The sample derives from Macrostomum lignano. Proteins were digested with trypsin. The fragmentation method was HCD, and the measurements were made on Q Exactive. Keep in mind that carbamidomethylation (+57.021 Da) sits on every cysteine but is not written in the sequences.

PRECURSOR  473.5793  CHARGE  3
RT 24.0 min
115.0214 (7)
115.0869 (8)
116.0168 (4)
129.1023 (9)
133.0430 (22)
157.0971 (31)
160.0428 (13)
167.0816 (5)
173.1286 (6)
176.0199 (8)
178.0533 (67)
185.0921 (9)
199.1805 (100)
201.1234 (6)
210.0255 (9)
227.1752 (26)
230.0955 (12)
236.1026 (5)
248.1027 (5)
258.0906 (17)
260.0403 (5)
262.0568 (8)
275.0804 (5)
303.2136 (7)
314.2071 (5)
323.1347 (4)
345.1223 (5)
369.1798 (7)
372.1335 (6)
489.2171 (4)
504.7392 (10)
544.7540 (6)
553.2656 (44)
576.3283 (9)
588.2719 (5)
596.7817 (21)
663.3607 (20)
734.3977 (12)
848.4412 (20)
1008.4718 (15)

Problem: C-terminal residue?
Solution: Lysine, K.

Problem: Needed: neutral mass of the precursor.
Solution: The expression (m/z − 1.00728) × 3 evaluates to 1417.716 Da.

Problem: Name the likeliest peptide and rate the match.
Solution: LLSPCNASCIRK [confident, 99%]

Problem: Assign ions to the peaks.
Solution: 129.1023 -> y1-18, 133.0430 -> immonium C(cam), 157.0971 -> internal SP-28, 167.0816 -> internal SP-18, 173.1286 -> internal LS-28, 185.0921 -> internal SP, 199.1805 -> a2, 201.1234 -> internal LS, 227.1752 -> b2, 230.0955 -> internal PC-28, 258.0906 -> internal PC, 275.0804 -> internal CN, 303.2136 -> y2, 314.2071 -> b3, 345.1223 -> internal SPC, 369.1798 -> y9(3+), 372.1335 -> internal PCN, 504.7392 -> y8(2+), 544.7540 -> y9-17(2+), 553.2656 -> y9(2+), 576.3283 -> y4, 588.2719 -> y10-17(2+), 596.7817 -> y10(2+), 663.3607 -> y5, 734.3977 -> y6, 848.4412 -> y7, 1008.4718 -> y8